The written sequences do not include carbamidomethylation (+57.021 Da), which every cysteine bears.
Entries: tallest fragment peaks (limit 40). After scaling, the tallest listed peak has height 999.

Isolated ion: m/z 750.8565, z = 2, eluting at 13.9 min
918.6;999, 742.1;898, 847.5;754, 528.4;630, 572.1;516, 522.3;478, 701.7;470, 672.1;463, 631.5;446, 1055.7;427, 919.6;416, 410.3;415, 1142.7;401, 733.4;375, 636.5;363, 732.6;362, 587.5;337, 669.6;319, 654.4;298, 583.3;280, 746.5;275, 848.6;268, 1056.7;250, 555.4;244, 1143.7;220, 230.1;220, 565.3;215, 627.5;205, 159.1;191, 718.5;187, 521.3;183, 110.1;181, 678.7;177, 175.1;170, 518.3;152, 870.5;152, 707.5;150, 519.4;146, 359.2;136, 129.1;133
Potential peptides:
* SAAESHATDLQASGR | near certain, 99%
Modified residues: none; Molecular formula: C59H97N21O25; Error: +1.3 ppm; Intensity explained: 73%; Protein match: Peptidase, M50 family protein (TGRH88_011650, A0A7J6K9S1); Species: Toxoplasma gondii; Observed mass: 1499.698 Da; Residues the ladder does not order: Q11-G14
Assignments:
Imm-H 110.1
b2 159.1
y1 175.1
b3 230.1
b4 359.2
y5 518.3
y10++ 528.4
a6 555.4
b6-H2O 565.3
y11++ 572.1
b6 583.3
y12-H2O++ 627.5
y6 631.5
y12++ or b7-H2O 636.5
b7 654.4
y13++ 672.1
y14++ 707.5
parent-H2O++ 742.1
y7 746.5
y8 847.5
y8 isotope 848.6
b9 870.5
y9 918.6
y9 isotope 919.6
y10 1055.7
y10 isotope 1056.7
y11 1142.7
y11 isotope 1143.7

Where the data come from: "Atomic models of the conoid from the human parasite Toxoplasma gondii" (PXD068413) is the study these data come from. Species of origin: Toxoplasma gondii. Cryo-EM structures of the Toxoplasma gondii conoid complexes were determined and conoid proteins identified. Proteomics of isolated conoid preparations (gel-separated, pooled sections) supported protein identification; a single run is deposited. Proteins were digested with trypsin. Spectrometer: Orbitrap Eclipse. Fragments were measured at unit resolution, so match them within 0.5 m/z.